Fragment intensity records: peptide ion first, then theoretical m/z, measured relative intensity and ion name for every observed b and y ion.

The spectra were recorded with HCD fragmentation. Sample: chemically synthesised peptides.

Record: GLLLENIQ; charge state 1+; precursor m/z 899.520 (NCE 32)
147.08	33	y1
171.11	14	b2
260.16	25	y2
284.20	100	b3
374.20	9	y3
397.28	20	b4
503.25	5	y4
526.32	17	b5
640.37	18	b6
753.45	20	b7

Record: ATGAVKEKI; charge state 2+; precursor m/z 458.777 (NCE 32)
132.10	19	y1
173.09	45	b2
230.11	17	b3
260.20	18	y2
301.15	15	b4
308.71	4	y5^2
329.18	5	b7^2
344.22	5	y6^2
372.73	36	y7^2
389.24	13	y3
393.23	4	b8^2
400.22	5	b5
423.26	58	y8^2
517.33	41	y4
528.31	3	b6
616.40	33	y5
657.36	12	b7
687.44	16	y6
744.46	100	y7
785.45	8	b8
845.51	11	y8

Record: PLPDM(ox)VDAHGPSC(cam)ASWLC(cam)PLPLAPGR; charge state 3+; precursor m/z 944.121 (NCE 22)
211.14	40	b2
329.19	60	y3
610.37	40	y6
820.50	100	y8
869.37	20	b16^2
925.91	60	b17^2
980.53	80	y9
1005.93	100	b18^2
1093.62	40	y10
1111.00	40	b20^2
1251.58	40	b23^2
1310.61	80	y24^2

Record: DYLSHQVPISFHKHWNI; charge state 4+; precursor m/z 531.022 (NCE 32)
132.10	51	y1
246.14	25	y2
279.10	54	b2
372.67	4	b6^2
392.18	4	b3
417.72	14	y6^2
426.90	12	y10^3
432.22	9	y3
491.26	10	y7^2
518.27	3	b13^3
534.77	22	y8^2
548.29	66	y13^3
569.28	17	y4
577.30	83	y14^3
591.31	9	y9^2
615.00	76	y15^3
616.27	5	b5
625.98	4	b15^3
639.84	100	y10^2
669.35	4	y16^3
689.37	19	y11^2
697.38	21	y5
744.33	17	b6
753.40	11	y12^2
821.93	7	y13^2
834.44	11	y6
843.40	4	b7
865.45	3	y14^2
981.51	4	y7
1068.54	13	y8
1278.67	2	y10

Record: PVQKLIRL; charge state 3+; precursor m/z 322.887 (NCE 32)
132.10	24	y1
197.13	15	b2
288.20	92	y2
325.19	12	b3
401.29	100	y3
514.37	57	y4
642.47	39	y5
770.52	9	y6

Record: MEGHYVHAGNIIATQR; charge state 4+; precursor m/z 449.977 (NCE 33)
175.12	10	y1
261.09	5	b2
303.18	5	y2
404.23	18	y3
427.68	8	b7^2
455.17	3	b4
463.20	7	b8^2
475.26	100	y4
491.71	14	b9^2
548.74	82	b10^2
588.35	6	y5
605.28	15	b11^2
618.23	3	b5
717.30	4	b6
854.36	3	b7
1096.46	4	b10

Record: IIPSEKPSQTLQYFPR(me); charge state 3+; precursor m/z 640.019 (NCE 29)
189.13	2	y1
227.18	21	b2
286.19	8	y2
362.69	2	y5^2
383.23	4	b7^2
433.26	12	y3
596.32	26	y4
625.83	4	y10^2
689.88	7	y11^2
724.38	30	y5
754.40	8	y12^2
797.91	11	y13^2
837.46	12	y6
846.44	100	y14^2
938.51	5	y7
1066.57	1	y8
1153.60	2	y9
1250.65	26	y10

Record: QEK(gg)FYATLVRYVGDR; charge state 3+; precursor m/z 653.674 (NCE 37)
175.12	46	y1
258.11	2	b2
347.17	5	y3
383.20	2	y6^2
432.74	2	y7^2
446.24	4	y4
489.28	6	y8^2
500.25	3	b3
539.80	14	y9^2
575.32	45	y10^2
609.30	12	y5
656.85	94	y11^2
730.39	100	y12^2
765.40	1	y6
851.46	18	y13^2
892.95	1	b14^2
915.98	5	y14^2